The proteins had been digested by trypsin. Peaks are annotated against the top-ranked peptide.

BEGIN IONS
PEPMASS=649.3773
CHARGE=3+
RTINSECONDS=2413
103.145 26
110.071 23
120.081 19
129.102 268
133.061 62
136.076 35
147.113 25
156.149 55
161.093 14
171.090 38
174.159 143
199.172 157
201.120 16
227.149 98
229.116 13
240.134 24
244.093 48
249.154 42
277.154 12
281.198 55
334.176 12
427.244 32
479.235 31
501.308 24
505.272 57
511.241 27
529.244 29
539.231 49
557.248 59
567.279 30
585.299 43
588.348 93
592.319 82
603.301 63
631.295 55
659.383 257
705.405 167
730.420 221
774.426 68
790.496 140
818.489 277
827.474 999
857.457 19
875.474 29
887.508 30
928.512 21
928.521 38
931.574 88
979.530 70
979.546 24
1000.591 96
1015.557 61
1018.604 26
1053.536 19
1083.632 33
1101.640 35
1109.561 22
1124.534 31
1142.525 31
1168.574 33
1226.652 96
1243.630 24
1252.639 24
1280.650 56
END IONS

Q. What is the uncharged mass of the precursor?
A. Subtract 1.00728 from the m/z and multiply the result by 3: 1945.110 Da.

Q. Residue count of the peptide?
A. 19 residues in total.

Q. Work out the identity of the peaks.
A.
588.348  y5+
659.383  y6+
730.420  y7+
827.474  y8+
928.521  y9+
1015.557  y10+
705.405  b7+
818.489  b8+
931.574  b9+
1018.604  b10+
1000.591  b10-H2O+
1101.640  b11-H2O+
790.496  a8+
240.134  int. PAA
110.071  Imm-H

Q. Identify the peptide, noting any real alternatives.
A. LIIGHNGILSTPAASNVIR
Chance of being right: 99%

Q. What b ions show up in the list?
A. b7, b8, b9 and b10.

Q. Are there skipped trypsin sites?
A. No missed cleavages.

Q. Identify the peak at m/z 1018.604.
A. Identity of m/z 1018.604: b10+ - the first 10 residues (LIIGHNGILS), charge 1+.